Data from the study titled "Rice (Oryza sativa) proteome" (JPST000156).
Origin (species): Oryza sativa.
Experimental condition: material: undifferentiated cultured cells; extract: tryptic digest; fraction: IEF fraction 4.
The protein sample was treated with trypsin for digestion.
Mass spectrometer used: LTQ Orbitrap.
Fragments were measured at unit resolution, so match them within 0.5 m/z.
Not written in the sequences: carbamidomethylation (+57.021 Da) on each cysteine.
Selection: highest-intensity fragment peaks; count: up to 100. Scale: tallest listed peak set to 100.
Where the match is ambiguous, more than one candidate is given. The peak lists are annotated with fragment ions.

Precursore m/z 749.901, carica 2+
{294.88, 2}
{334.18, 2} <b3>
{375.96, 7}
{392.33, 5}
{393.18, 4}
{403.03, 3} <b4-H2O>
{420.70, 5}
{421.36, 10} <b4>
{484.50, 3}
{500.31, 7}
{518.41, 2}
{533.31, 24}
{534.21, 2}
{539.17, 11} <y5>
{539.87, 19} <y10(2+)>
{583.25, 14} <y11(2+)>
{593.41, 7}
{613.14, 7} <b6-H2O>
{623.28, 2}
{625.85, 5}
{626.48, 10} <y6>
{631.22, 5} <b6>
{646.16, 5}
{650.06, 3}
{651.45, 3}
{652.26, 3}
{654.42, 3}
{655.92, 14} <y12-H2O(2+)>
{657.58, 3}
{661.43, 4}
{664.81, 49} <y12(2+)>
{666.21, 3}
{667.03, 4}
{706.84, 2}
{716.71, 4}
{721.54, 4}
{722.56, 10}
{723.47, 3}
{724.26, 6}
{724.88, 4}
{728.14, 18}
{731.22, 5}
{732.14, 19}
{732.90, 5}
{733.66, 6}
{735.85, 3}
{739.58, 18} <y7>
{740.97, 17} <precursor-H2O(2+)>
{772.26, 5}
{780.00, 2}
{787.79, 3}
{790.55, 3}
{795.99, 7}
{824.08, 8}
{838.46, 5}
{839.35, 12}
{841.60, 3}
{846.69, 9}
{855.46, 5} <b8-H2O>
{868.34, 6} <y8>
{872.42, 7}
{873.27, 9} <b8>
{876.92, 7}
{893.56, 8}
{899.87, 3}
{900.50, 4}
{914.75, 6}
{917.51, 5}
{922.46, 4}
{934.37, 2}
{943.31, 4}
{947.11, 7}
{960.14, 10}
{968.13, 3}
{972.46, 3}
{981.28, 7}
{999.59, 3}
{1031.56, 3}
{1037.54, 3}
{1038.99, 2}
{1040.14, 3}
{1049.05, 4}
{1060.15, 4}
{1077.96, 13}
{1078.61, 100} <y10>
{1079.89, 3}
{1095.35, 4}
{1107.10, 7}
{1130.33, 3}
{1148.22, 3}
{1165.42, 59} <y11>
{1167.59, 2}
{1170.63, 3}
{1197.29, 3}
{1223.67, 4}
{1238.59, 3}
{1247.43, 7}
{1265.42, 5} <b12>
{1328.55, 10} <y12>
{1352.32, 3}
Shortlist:
- GLYSPLELSFSASK (probable)
Calculated monoisotopic mass: 1497.7715 Da; Bond coverage: 8 of 13; Measured neutral mass: 1497.787 Da